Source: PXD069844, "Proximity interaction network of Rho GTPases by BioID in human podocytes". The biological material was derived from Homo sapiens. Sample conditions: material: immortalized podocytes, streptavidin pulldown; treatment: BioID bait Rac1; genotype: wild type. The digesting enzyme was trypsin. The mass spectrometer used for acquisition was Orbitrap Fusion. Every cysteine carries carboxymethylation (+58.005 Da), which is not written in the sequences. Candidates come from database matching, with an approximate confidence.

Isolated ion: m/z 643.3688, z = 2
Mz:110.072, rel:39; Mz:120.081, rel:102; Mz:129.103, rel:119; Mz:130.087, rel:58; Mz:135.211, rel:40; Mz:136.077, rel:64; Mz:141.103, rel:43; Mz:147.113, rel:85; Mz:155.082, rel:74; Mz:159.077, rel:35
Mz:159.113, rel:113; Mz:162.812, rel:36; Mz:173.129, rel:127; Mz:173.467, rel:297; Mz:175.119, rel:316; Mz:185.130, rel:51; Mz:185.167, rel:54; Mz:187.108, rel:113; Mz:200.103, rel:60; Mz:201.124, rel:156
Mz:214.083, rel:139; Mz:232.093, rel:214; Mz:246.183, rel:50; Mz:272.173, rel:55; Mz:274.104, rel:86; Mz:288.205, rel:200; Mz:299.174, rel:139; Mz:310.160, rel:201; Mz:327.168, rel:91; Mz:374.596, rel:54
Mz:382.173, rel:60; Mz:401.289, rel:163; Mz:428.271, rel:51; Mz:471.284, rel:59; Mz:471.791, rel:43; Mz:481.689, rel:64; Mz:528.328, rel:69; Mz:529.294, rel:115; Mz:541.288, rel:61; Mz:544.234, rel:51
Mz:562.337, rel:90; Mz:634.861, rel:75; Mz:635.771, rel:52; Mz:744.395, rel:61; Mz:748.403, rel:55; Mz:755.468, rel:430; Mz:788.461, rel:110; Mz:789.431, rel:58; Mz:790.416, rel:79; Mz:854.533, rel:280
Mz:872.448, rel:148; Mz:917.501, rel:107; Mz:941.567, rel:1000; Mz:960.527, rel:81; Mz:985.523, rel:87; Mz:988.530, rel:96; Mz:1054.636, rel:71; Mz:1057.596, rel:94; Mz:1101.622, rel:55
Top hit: SGSISVK[+226.0776]IIR (probable, 90%)
Modified residues: biotinylation on K7
Theoretical neutral mass: 1284.7224 Da
Bond coverage: 7 of 9
Ions assigned: 159.113 SV-CO internal; 173.129 SI-CO internal; 175.119 y1; 187.108 SV internal; 201.124 SI internal; 214.083 b3-H2O; 232.093 b3; 288.205 y2; 327.168 b4-H2O; 401.289 y3; 471.284 y6²⁺; 562.337 y8-H2O²⁺; 634.861 parent-NH3²⁺; 755.468 y4; 854.533 y5; 941.567 y6; 1054.636 y7